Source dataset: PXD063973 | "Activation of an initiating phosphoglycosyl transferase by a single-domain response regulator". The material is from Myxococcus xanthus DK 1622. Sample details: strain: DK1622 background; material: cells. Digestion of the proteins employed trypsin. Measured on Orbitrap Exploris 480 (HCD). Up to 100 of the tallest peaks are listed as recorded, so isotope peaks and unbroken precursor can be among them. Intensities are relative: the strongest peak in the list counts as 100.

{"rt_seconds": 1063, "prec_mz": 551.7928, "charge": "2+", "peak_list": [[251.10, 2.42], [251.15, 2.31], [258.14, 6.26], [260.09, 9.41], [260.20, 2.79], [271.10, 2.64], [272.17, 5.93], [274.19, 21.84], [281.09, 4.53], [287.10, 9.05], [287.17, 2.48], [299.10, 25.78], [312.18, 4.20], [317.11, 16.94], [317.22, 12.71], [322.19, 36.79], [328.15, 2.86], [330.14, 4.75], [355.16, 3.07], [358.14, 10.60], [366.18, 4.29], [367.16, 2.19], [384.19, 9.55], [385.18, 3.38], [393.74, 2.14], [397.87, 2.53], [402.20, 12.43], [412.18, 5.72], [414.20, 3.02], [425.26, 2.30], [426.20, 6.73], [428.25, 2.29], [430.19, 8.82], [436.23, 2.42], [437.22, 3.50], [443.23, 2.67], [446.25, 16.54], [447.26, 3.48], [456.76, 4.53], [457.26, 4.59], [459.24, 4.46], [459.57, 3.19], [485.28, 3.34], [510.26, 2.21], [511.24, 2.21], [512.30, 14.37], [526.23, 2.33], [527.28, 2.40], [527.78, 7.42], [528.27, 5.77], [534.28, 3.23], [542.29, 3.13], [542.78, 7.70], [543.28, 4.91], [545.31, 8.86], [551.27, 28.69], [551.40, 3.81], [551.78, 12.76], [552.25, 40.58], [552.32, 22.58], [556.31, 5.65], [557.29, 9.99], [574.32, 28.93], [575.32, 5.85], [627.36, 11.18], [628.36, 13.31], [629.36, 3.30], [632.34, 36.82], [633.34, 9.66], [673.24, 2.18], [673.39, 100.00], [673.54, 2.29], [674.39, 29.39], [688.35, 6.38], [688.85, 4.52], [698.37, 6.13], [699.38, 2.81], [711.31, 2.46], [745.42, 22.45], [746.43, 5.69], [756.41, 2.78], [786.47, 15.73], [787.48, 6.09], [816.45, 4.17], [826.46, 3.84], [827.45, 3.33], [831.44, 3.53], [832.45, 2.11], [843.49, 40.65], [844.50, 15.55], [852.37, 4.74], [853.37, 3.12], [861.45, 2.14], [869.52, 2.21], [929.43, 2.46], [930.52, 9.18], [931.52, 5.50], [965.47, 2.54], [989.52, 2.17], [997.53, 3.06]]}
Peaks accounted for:
258.14	int. SGI
260.09	b3
260.20	y2
299.10	b4-H2O
317.11	b4
317.22	y3
393.74	y7++
402.20	a5
412.18	b5-H2O
414.20	int. VQEG
428.25	y4-H2O
430.19	b5
446.25	y4
447.26	y4 isotope
456.76	y9-H2O++
457.26	y9-NH3++
485.28	y10-H2O++
511.24	b6-H2O
542.78	precursor-H2O++
556.31	y5-H2O
557.29	y5-NH3
574.32	y5
575.32	y5 isotope
673.39	y6
674.39	y6 isotope
786.47	y7
787.48	y7 isotope
826.46	y8-NH3
843.49	y8
844.50	y8 isotope
930.52	y9
931.52	y9 isotope
Suggested sequence: DGSGIVQEGLK (99%)
Mods: none; Calculated mass: 1101.5666 Da; Error: +4.0 ppm; Source protein: Electron transfer flavoprotein subunit beta (etfB, Q1CZW6); Protein positions: 22-32; Organism: Myxococcus xanthus; Neutral mass: 1101.571 Da